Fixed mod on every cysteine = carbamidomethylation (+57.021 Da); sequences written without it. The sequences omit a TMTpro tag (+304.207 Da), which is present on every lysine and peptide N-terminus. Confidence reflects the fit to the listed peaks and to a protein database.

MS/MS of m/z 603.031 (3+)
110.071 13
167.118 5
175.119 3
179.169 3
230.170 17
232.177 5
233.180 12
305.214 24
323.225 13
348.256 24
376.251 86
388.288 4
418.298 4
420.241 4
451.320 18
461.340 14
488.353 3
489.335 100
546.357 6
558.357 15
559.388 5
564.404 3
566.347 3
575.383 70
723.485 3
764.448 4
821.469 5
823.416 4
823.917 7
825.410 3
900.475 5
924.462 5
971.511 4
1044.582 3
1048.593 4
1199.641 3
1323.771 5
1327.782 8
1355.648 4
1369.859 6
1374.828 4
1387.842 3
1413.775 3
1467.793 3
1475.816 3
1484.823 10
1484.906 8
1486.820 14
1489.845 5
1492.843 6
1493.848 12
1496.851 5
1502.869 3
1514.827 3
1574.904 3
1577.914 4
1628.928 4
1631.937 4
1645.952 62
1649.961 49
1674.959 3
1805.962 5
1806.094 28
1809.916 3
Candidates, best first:
  DEEFVKK [probable]
Calculated monoisotopic mass: 1806.0709 Da
Bonds covered: 3 of 6
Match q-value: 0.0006
Residues the ladder does not order: E2-V5
Assignments:
110.071 13 ?
167.118 5 ?
175.119 3 ?
179.169 3 ?
230.170 17 ?
232.177 5 ?
233.180 12 ?
305.214 24 cleaved tag
323.225 13 ?
348.256 24 ?
376.251 86 ?
388.288 4 ?
418.298 4 ?
420.241 4 b_1
451.320 18 y_1
461.340 14 ?
488.353 3 ?
489.335 100 ?
546.357 6 ?
558.357 15 ?
559.388 5 ?
564.404 3 ?
566.347 3 ?
575.383 70 ?
723.485 3 ?
764.448 4 ?
821.469 5 ?
823.416 4 ?
823.917 7 ?
825.410 3 ?
900.475 5 ?
924.462 5 b_5
971.511 4 ?
1044.582 3 ?
1048.593 4 ?
1199.641 3 ?
1323.771 5 ?
1327.782 8 ?
1355.648 4 ?
1369.859 6 ?
1374.828 4 ?
1387.842 3 y_6
1413.775 3 ?
1467.793 3 ?
1475.816 3 ?
1484.823 10 ?
1484.906 8 ?
1486.820 14 ?
1489.845 5 ?
1492.843 6 ?
1493.848 12 ?
1496.851 5 ?
1502.869 3 ?
1514.827 3 ?
1574.904 3 ?
1577.914 4 ?
1628.928 4 ?
1631.937 4 ?
1645.952 62 ?
1649.961 49 ?
1674.959 3 ?
1805.962 5 ?
1806.094 28 ?
1809.916 3 ?

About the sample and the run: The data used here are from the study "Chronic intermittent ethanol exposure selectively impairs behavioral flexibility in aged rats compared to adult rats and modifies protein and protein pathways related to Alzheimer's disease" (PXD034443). Sample from Rattus norvegicus. Conditions of this sample: material: hippocampus; time: aged (70 weeks old at start); tmt mix: ethanol gavage and water gavage rats; fraction: 24. Proteolysis was carried out with trypsin. MS used: Q Exactive HF.